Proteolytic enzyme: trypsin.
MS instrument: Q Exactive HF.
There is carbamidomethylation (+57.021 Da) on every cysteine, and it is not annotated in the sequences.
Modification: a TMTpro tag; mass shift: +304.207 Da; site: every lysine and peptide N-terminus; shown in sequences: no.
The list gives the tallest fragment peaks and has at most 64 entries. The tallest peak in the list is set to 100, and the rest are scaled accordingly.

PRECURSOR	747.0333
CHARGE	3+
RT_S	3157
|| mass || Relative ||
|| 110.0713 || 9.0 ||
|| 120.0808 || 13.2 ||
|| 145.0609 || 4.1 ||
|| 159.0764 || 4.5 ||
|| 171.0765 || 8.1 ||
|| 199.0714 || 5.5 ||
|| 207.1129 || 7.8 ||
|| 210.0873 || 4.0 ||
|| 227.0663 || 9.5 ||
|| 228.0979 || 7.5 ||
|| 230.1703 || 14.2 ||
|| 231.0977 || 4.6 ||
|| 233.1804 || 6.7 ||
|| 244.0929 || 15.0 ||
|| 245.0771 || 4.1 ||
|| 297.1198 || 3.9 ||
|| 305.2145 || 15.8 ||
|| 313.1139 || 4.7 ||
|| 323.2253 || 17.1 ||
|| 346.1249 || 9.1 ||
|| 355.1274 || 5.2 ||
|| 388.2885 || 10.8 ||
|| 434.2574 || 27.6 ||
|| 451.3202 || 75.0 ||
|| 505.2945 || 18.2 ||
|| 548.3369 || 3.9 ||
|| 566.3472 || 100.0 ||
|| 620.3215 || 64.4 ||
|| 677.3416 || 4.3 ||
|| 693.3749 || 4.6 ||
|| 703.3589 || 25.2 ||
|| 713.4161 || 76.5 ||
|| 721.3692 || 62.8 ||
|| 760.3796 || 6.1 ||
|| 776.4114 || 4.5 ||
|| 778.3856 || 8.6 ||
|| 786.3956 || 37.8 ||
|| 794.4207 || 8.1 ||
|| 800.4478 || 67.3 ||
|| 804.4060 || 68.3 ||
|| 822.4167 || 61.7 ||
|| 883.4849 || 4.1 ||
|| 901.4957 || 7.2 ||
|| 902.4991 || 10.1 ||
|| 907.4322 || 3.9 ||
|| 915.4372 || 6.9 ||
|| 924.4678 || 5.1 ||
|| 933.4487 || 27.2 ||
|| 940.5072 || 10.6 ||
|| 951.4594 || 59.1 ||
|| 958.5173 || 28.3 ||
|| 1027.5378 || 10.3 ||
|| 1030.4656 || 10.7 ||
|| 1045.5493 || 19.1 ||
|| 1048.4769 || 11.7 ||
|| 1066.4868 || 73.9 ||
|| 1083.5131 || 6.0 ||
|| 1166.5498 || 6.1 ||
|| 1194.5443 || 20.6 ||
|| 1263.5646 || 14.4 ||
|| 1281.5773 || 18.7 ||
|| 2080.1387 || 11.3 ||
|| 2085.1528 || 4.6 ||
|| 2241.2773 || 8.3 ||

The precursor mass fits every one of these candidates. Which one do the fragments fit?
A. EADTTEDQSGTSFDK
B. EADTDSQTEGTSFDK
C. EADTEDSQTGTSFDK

Option: A; peptide: EADTTEDQSGTSFDK.

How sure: confident, 99%
Interpreted peaks:
y1 451.3202
y2 566.3472
y3 713.4161
y4 800.4478
y5 901.4957
y6 958.5173
y7 1045.5493
b1 434.2574
b2 505.2945
b3 620.3215
b4 721.3692
b5 822.4167
b6 951.4594
b7 1066.4868
b8 1194.5443
b9 1281.5773
y2-H2O 548.3369
y5-H2O 883.4849
y6-H2O 940.5072
y7-H2O 1027.5378
b4-H2O 703.3589
b5-H2O 804.4060
b6-H2O 933.4487
b7-H2O 1048.4769
b9-H2O 1263.5646
a4 693.3749
a5 794.4207
a8 1166.5498
int(SG) 145.0609
int(GT) 159.0764
int(ED-H2O) 227.0663
int(TE) 231.0977
int(DQ) 244.0929
int(ED) 245.0771
int(TED) 346.1249
immonium F 120.0808
cleaved tag 305.2145